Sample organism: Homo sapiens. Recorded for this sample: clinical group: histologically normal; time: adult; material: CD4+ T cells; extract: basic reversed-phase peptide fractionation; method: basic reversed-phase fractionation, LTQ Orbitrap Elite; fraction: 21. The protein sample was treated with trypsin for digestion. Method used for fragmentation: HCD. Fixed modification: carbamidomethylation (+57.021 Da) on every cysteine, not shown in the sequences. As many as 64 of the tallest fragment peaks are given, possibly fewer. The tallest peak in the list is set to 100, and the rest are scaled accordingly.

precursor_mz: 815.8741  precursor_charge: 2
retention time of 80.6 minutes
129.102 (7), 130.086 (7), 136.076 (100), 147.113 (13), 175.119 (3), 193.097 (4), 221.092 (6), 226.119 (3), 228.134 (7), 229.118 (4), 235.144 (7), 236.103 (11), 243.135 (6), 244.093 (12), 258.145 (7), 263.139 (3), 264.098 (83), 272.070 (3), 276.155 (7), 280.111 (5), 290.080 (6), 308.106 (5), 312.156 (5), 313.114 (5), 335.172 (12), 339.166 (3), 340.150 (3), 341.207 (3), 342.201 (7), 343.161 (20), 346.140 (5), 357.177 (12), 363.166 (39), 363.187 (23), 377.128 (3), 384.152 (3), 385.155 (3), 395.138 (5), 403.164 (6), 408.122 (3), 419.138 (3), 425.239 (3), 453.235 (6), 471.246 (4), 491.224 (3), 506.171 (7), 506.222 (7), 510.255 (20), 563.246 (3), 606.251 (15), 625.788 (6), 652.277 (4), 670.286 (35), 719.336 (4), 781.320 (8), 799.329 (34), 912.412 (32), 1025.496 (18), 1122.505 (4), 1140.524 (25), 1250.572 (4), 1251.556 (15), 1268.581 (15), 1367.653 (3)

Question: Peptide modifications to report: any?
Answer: Yes, the peptide is modified: carbamylation on the N-terminus.

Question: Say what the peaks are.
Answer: 129.102 [y1-H2O], 130.086 [y1-NH3], 136.076 [imm. Y], 147.113 [y1], 228.134 [int(VQ)], 229.118 [int(DL)], 235.144 [int(YV-CO)], 236.103 [a2], 243.135 [int(LE)], 244.093 [int(QD)], 258.145 [y2-H2O], 263.139 [int(YV)], 264.098 [b2], 272.070 [int(EC-H2O)], 276.155 [y2], 280.111 [int(CF-CO)], 290.080 [int(EC)], 308.106 [int(CF)], 335.172 [a3], 342.201 [int(DLL)], 343.161 [int(VQD)], 357.177 [int(QDL)], 363.166 [b3], 363.187 [y3], 377.128 [int(CFS-H2O)], 385.155 [int(LEC-H2O)], 395.138 [int(CFS)], 403.164 [int(LEC)], 471.246 [int(DLLE)], 491.224 [b4], 506.222 [int(YVQD)], 510.255 [y4], 606.251 [b5], 625.788 [y10-H2O²⁺], 652.277 [y5-H2O], 670.286 [y5], 719.336 [b6], 781.320 [y6-H2O], 799.329 [y6], 912.412 [y7], 1025.496 [y8], 1122.505 [y9-H2O], 1140.524 [y9], 1367.653 [y11]

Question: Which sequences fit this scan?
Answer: [+43.0058]-GYVQDLLECFSEK
Reliability: 99%